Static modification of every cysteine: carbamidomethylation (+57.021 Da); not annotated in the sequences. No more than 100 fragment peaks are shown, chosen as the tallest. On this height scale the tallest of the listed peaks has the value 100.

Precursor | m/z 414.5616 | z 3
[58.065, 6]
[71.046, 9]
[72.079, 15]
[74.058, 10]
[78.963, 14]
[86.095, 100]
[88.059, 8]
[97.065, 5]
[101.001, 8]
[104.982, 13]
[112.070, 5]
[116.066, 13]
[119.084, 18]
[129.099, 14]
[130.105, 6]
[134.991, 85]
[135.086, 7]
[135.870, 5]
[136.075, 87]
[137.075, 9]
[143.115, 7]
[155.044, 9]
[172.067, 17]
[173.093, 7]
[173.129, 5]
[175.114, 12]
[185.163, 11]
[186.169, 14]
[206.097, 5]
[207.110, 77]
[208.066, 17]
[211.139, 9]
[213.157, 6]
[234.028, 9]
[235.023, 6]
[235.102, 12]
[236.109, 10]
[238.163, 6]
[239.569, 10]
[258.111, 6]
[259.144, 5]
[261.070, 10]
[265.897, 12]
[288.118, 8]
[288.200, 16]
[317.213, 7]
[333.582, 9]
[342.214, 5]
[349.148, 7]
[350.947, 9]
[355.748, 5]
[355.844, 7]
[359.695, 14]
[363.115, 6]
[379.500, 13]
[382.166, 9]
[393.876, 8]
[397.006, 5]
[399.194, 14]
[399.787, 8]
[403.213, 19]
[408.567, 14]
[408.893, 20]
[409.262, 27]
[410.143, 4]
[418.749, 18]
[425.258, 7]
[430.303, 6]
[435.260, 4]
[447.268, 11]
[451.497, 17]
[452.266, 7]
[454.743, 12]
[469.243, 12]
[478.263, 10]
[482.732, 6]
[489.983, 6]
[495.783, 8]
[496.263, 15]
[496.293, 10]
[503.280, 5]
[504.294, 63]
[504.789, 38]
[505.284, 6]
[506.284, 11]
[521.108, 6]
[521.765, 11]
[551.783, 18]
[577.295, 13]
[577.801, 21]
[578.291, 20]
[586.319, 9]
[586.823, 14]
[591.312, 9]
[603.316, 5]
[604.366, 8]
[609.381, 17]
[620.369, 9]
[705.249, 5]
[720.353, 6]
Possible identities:
  AYNGNLIAHLR - 98%
Chemical formula: C55H88N18O15 | Monoisotopic mass: 1240.6677 Da | Mass error: -3.8 ppm | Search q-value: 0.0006 | Neutral mass: 1240.663 Da | Residues whose order the peaks leave open: A1-Y2, N5-L6, L10-R11
Ion assignments:
- immonium L/I, 86.095
- immonium Y, 136.075
- a2, 207.110
- b2, 235.102
- y2, 288.200
- b3, 349.148
- int NGNL, 399.194
- precursor-H2O^3, 408.567
- precursor-NH3^3, 408.893
- y7^2, 418.749
- y3, 425.258
- y8^2, 447.268
- y9-NH3^2, 495.783
- y4, 496.293
- y9^2, 504.294
- y10-NH3^2, 577.295
- y5, 609.381

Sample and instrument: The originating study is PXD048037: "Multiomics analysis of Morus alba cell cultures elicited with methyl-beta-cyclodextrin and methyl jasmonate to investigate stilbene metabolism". The sample was prepared from Morus alba. Sample conditions: material: suspension culture cells; extract: total protein, phenol extraction, tryptic digest; treatment: control (unelicited); time: 24 h. Proteins were digested with trypsin. The fragmentation method was CID, and the measurements were made on 6550 iFunnel Q-TOF LC/MS.